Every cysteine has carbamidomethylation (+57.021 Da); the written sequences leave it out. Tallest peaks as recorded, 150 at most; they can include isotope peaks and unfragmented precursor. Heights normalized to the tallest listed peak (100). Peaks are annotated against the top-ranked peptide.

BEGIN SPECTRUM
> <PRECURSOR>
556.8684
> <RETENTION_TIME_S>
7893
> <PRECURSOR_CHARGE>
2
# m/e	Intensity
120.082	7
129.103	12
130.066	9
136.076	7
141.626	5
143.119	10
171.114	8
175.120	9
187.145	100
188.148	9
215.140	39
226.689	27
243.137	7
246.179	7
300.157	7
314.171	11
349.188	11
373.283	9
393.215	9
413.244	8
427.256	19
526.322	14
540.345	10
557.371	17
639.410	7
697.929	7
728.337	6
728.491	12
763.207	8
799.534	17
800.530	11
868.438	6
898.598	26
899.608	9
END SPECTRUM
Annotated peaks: a2 187.15; b2 215.14; y8 898.60; internal-AELL 427.26; y7 799.53; y6 728.49; y1-H2O 129.10; internal-AEL 314.17; y7 iso1 800.53; internal-VA-CO 143.12; y8 iso1 899.61; a2 iso1 188.15; y3 373.28; internal-VA 171.11; internal-LVAE 413.24; internal-VAE 300.16; internal-EL 243.14
Top candidate: TLVAELLILK
Confidence in the match: 0.90
Could also be: none close
Monoisotopic mass: 1111.7216 Da | Mass error: +0.5 ppm | Matched intensity: 65% | Cleavages seen: 4 of 9 | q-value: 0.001 | Protein: DNA polymerase theta (POLQ, O75417) | Residues: 122-131 | Residues whose order the peaks leave open: T1-L2, E5-L7, I8-K10

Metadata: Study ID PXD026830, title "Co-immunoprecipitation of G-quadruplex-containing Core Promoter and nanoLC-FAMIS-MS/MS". Taxon: Homo sapiens. Experimental condition: strain: HEK293T; material: nuclear extract; extract: pull-down with biotinylated G4-containing core promoter DNA; treatment: vehicle (DMSO). The proteins underwent trypsin digestion. The instrument was Orbitrap Exploris 480, and the fragmentation method was HCD.